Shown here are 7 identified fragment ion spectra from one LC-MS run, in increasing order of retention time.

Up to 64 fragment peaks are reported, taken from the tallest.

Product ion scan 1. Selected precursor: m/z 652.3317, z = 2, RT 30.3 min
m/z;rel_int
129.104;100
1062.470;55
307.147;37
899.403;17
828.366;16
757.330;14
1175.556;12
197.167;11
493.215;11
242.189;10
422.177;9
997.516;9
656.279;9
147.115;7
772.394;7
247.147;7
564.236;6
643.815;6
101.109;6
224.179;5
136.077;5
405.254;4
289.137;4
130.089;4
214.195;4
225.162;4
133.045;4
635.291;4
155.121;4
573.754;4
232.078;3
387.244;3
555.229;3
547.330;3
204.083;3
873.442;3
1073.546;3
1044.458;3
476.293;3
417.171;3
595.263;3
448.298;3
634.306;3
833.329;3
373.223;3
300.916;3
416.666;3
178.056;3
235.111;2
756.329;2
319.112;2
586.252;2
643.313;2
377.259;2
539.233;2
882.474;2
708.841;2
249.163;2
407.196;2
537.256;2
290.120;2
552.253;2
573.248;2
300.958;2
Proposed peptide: KIYAATYADC[+57.0215]K - 0.99
Elemental formula: C58H90N14O18S; Monoisotopic mass: 1302.6278 Da; Precursor error: +16.1 ppm; Matched intensity: 78%; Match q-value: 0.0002; Protein match: L-lactate dehydrogenase (ldh, A0AAW9JV33); Organism: Carnobacterium maltaromaticum
Matched peaks: 101.11 [a1], 129.10 [y1-H2O], 130.09 [y1-NH3], 133.05 [C(cam) immonium], 136.08 [Y immonium], 147.12 [y1], 214.20 [a2], 224.18 [b2-H2O], 225.16 [b2-NH3], 235.11 [int. YA], 242.19 [b2], 289.14 [y2-H2O], 290.12 [y2-NH3], 307.15 [y2], 377.26 [a3], 387.24 [b3-H2O], 405.25 [b3], 407.20 [int. YAAT], 422.18 [y3], 448.30 [a4], 476.29 [b4], 493.22 [y4], 547.33 [b5], 643.82 [precursor-NH3^2], 656.28 [y5], 757.33 [y6], 828.37 [y7], 882.47 [b8], 899.40 [y8], 997.52 [b9], 1044.46 [y9-H2O], 1062.47 [y9], 1175.56 [y10]

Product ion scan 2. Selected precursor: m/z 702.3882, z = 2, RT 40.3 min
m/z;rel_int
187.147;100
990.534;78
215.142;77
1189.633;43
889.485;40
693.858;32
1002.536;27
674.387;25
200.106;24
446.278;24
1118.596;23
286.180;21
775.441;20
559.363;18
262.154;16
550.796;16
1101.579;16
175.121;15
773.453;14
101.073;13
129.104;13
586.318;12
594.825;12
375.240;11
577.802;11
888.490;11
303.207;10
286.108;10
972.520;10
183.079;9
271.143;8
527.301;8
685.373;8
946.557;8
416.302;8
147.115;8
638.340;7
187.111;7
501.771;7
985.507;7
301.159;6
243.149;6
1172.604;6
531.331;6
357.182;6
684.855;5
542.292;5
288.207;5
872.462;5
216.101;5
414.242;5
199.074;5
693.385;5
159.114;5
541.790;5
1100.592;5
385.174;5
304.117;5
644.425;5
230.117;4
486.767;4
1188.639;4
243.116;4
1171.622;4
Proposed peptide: TLAQTNTDIALSR - 0.99
Elemental formula: C58H102N18O22; Monoisotopic mass: 1402.7416 Da; Precursor error: +14.4 ppm; Matched intensity: 67%; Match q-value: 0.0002; Protein match: Aldose 1-epimerase family protein (RAK27_17895, A0AAW9KA81); Organism: Carnobacterium maltaromaticum
Matched peaks: 101.07 [Q immonium], 175.12 [y1], 187.15 [a2], 200.11 [int. AQ], 215.14 [b2], 216.10 [int. TN], 230.12 [int. QT], 262.15 [y2], 286.18 [b3], 375.24 [y3], 414.24 [b4], 446.28 [y4], 486.77 [y9-H2O^2], 550.80 [y10-H2O^2], 559.36 [y5], 586.32 [y11-H2O^2], 674.39 [y6], 693.39 [precursor-H2O^2], 775.44 [y7], 872.46 [y8-NH3], 889.49 [y8], 972.52 [y9-H2O], 990.53 [y9], 1100.59 [y10-H2O], 1118.60 [y10], 1171.62 [y11-H2O], 1172.60 [y11-NH3], 1189.63 [y11]
Probably mixed in: ESSVNDEIDKLR (2+, m/z 702.86): 288.21 [y2], 304.12 [b3], 416.30 [y3], 531.33 [y4], 888.49 [y7], 1002.54 [y8], 1188.64 [y10]

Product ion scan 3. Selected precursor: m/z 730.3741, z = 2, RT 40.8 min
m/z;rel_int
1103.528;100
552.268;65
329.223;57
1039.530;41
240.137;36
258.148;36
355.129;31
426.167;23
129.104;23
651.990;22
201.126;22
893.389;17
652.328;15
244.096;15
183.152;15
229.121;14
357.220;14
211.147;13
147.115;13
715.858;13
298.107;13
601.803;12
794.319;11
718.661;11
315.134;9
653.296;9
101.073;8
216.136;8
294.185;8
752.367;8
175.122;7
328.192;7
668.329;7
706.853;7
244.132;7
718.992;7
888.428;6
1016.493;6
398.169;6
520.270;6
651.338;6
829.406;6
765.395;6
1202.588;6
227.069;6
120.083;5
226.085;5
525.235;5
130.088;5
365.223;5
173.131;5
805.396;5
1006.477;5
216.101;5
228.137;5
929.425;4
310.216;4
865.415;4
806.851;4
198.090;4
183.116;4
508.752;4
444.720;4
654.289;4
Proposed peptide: ISGVPIVNNM[+15.9949]EDR - 0.99
Elemental formula: C60H102N18O22S; Monoisotopic mass: 1458.7137 Da; Precursor error: +13.7 ppm; Matched intensity: 53%; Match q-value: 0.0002; Protein match: Inosine-5'-monophosphate dehydrogenase (guaB, A0AAW9K2J8); Organism: Carnobacterium maltaromaticum
Matched peaks: 173.13 [a2], 175.12 [y1], 183.12 [b2-H2O], 201.13 [b2], 240.14 [b3-H2O], 244.13 [int. SGV], 258.15 [b3], 310.22 [int. VPI], 329.22 [a4], 357.22 [b4], 520.27 [y9-CH4SO^2], 552.27 [y9^2], 601.80 [y10^2], 794.32 [y6], 893.39 [y7], 1006.48 [y8], 1039.53 [y9-CH4SO], 1103.53 [y9], 1202.59 [y10]

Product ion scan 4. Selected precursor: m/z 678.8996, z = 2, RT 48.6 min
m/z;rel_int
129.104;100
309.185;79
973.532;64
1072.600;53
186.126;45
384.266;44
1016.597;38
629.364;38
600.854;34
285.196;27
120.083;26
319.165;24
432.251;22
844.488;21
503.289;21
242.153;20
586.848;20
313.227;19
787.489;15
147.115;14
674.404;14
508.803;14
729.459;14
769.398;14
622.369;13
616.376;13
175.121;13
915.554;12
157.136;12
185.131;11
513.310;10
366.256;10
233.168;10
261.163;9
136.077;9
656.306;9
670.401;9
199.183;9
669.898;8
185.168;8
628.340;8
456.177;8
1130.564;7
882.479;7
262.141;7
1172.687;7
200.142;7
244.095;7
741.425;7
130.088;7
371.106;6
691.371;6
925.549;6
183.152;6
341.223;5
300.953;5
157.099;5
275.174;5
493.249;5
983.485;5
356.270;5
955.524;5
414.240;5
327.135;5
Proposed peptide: VGKVEDILALGDK - 0.99
Elemental formula: C60H105N15O20; Monoisotopic mass: 1355.7660 Da; Precursor error: +13.7 ppm; Matched intensity: 61%; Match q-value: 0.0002; Protein match: Polyribonucleotide nucleotidyltransferase (pnp, A0AAW9JXG9); Organism: Carnobacterium maltaromaticum
Matched peaks: 129.10 [a2], 130.09 [y1-NH3], 147.12 [y1], 157.10 [b2], 157.14 [int. LA-CO], 185.13 [int. LA], 186.13 [int. GK], 242.15 [int. ALG], 262.14 [y2], 285.20 [b3], 319.17 [y3], 356.27 [a4], 366.26 [b4-H2O], 384.27 [b4], 414.24 [y4-H2O], 432.25 [y4], 503.29 [y5], 513.31 [b5], 600.85 [y11^2], 616.38 [y6], 628.34 [b6], 629.36 [y12^2], 669.90 [precursor-H2O^2], 670.40 [precursor-H2O^2 isotope], 729.46 [y7], 741.43 [b7], 844.49 [y8], 925.55 [b9], 955.52 [y9-H2O], 973.53 [y9], 1072.60 [y10]

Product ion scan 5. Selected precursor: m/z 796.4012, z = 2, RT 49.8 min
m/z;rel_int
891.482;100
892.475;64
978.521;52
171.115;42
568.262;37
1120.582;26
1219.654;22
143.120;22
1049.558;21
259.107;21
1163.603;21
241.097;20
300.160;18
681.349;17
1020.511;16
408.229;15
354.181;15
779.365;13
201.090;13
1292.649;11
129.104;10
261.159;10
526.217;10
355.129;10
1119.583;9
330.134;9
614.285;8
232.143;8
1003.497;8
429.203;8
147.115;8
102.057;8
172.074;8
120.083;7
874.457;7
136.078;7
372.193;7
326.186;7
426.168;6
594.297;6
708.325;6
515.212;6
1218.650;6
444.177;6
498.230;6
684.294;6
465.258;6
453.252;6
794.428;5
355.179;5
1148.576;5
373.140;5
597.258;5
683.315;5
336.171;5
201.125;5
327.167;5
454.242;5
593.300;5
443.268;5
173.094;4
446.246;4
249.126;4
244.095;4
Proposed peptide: VAEENASPLLC[+57.0215]FNK - 0.99
Elemental formula: C69H110N18O23S; Monoisotopic mass: 1590.7712 Da; Precursor error: +10.5 ppm; Matched intensity: 60%; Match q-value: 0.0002; Protein match: Dihydrofolate synthase/folylpolyglutamate synthase (RAK27_16295, A0AAW9K7N2); Organism: Carnobacterium maltaromaticum
Matched peaks: 102.06 [E immonium], 120.08 [F immonium], 129.10 [y1-H2O], 143.12 [a2], 147.12 [y1], 171.12 [b2], 173.09 [int. AE-CO], 201.09 [int. AE], 244.10 [int. EN], 261.16 [y2], 300.16 [b3], 330.13 [int. AEE], 355.13 [int. EEN-H2O], 373.14 [int. EEN], 408.23 [y3], 429.20 [b4], 444.18 [int. AEEN], 446.25 [y7^2], 526.22 [b5-NH3], 568.26 [y4], 597.26 [b6-NH3], 614.29 [b6], 681.35 [y5], 683.32 [b7-H2O], 684.29 [b7-NH3], 794.43 [y6], 874.46 [y7-NH3], 891.48 [y7], 978.52 [y8], 1049.56 [y9], 1163.60 [y10], 1292.65 [y11]
Probably mixed in: GNSIVVEPSIENGFK (2+, m/z 795.43): 172.07 [b2], 259.11 [b3], 372.19 [b4], 594.30 [y5], 1020.51 [y9], 1119.58 [y10], 1218.65 [y11]

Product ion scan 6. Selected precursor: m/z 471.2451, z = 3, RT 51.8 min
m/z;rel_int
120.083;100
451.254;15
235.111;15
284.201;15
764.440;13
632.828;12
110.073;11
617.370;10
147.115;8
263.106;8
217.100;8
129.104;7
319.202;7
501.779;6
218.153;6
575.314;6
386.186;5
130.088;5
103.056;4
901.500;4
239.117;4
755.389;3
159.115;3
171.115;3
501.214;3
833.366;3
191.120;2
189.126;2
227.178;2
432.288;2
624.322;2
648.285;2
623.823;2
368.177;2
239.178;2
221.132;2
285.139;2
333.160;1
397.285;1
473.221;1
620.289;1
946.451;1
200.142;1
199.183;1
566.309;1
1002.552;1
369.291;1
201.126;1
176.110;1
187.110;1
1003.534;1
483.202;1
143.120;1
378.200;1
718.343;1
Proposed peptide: FDFTHFGQITAK - 0.99
Elemental formula: C67H94N16O18; Monoisotopic mass: 1410.6932 Da; Precursor error: +14.3 ppm; Matched intensity: 81%; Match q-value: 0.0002; Protein match: Alanine--tRNA ligase (alaS, A0AAW9K365); Organism: Carnobacterium maltaromaticum
Matched peaks: 110.07 [H immonium], 120.08 [F immonium], 129.10 [y1-H2O], 130.09 [y1-NH3], 147.12 [y1], 200.14 [y2-H2O], 201.13 [y2-NH3], 218.15 [y2], 235.11 [a2], 239.12 [int. TH], 263.11 [b2], 285.14 [int. HF], 319.20 [y3], 333.16 [int. FGQ], 368.18 [int. FTH-H2O], 386.19 [int. FTH], 432.29 [y4], 451.25 [y8^2], 501.21 [int. DFTH], 501.78 [y9^2], 566.31 [y10-H2O^2], 575.31 [y10^2], 617.37 [y6], 620.29 [a5], 623.82 [y11-H2O^2], 624.32 [y11-H2O^2 isotope], 632.83 [y11^2], 648.29 [b5], 764.44 [y7], 901.50 [y8], 1002.55 [y9]

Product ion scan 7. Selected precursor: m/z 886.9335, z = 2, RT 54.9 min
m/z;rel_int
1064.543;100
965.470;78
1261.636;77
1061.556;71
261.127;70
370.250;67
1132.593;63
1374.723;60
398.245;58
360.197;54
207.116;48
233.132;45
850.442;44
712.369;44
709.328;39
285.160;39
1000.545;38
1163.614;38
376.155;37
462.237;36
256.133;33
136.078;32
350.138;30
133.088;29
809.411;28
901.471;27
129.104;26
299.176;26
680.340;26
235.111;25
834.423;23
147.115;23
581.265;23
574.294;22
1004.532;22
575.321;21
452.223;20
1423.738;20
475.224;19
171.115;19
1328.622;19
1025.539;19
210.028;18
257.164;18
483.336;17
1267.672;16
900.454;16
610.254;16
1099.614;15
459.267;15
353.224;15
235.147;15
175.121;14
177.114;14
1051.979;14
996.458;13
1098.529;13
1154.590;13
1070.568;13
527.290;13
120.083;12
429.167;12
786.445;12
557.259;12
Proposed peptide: SFDPYVVDGLVESM[+15.9949]AK - 0.99
Elemental formula: C79H121N17O27S; Monoisotopic mass: 1771.8339 Da; Precursor error: +10.5 ppm; Matched intensity: 46%; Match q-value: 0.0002; Protein match: Glutathione reductase (gorA, A0AAW9JQB9); Organism: Carnobacterium maltaromaticum
Matched peaks: 120.08 [F immonium], 129.10 [y1-H2O], 136.08 [Y immonium], 147.12 [y1], 207.12 [a2], 235.11 [b2], 350.14 [b3], 360.20 [int. PYV], 376.16 [int. DPY], 452.22 [y4], 459.27 [int. PYVV], 475.22 [int. DPYV], 574.29 [int. PYVVD], 581.27 [y5], 610.25 [b5], 680.34 [y6], 709.33 [b6], 712.37 [y13^2], 786.45 [y8-CH4SO], 834.42 [y15-H2O^2], 850.44 [y8], 901.47 [y9-CH4SO], 965.47 [y9], 1000.55 [y10-CH4SO], 1064.54 [y10], 1099.61 [y11-CH4SO], 1163.61 [y11], 1423.74 [y13]
Probably mixed in: LGAGVIEAGGLC[+57.0215]VIGTER (2+, m/z 886.48): 171.12 [b2], 175.12 [y1], 299.18 [b4], 398.25 [b5], 462.24 [y4], 575.32 [y5], 1004.53 [y9], 1061.56 [y10], 1132.59 [y11], 1261.64 [y12], 1374.72 [y13]

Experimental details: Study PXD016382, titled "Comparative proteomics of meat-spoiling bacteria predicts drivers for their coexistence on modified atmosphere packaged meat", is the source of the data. Cells lysed in 8 M urea by bead beating, reduced (DTT), alkylated (chloroacetamide), trypsin digested, desalted; nanoLC C18 50 min gradient on Q Exactive HF-X, DDA, HCD, positive mode, label-free quantification. Conditions of this sample: material: bacterial cells; medium: meat simulation medium; time: exponential growth phase. Protease used: trypsin. MS instrument: Q Exactive HF-X | fragmentation: HCD.